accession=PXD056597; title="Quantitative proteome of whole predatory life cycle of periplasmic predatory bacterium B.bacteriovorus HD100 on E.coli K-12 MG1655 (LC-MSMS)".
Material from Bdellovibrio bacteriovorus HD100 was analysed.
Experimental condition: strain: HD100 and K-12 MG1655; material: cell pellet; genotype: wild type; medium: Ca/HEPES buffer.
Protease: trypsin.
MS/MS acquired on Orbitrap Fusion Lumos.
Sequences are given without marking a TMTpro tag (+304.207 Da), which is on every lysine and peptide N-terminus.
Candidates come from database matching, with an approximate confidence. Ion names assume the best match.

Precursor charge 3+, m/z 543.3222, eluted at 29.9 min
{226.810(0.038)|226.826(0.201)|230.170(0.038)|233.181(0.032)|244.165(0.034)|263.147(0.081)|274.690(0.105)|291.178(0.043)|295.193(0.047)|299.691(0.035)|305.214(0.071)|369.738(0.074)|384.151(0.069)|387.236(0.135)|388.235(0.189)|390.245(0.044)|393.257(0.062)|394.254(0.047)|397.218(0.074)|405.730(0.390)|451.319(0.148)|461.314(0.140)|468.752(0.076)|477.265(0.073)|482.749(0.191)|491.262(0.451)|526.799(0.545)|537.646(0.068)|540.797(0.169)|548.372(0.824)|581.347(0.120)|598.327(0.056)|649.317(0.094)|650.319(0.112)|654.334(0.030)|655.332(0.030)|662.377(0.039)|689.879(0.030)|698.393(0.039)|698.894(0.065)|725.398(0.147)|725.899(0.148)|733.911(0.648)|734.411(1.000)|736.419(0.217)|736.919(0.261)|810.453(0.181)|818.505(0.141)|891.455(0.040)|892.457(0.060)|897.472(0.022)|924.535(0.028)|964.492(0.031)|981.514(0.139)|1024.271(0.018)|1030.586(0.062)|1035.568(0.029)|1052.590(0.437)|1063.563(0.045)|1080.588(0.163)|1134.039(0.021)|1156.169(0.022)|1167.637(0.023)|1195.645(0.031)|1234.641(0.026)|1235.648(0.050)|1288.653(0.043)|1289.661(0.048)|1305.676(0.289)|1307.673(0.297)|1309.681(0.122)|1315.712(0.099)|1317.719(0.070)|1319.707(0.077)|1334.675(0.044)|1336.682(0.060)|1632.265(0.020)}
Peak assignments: 274.69 = y2²⁺ | 291.18 = b2-NH3²⁺ | 299.69 = b2²⁺ | 305.21 = intact tag | 384.15 = int(PDGN) | 397.22 = b4-NH3²⁺ | 405.73 = b4²⁺ | 451.32 = y1 | 461.31 = b1 | 482.75 = b6-NH3²⁺ | 491.26 = b6²⁺ | 537.65 = p-NH3³⁺ | 540.80 = b7²⁺ | 548.37 = y2 | 581.35 = b2-NH3 | 810.45 = b4 | 818.51 = y5 | 964.49 = b6-NH3 | 981.51 = b6 | 1030.59 = y7 | 1052.59 = a7 | 1063.56 = b7-NH3 | 1080.59 = b7 | 1167.64 = y8
Peptide: RHPDGNVPK
ID confidence: confident, 99%
Next best: n/a
Modified residues: only the fixed ones | Monoisotopic mass: 1626.9451 Da | Mass error: -0.2 ppm | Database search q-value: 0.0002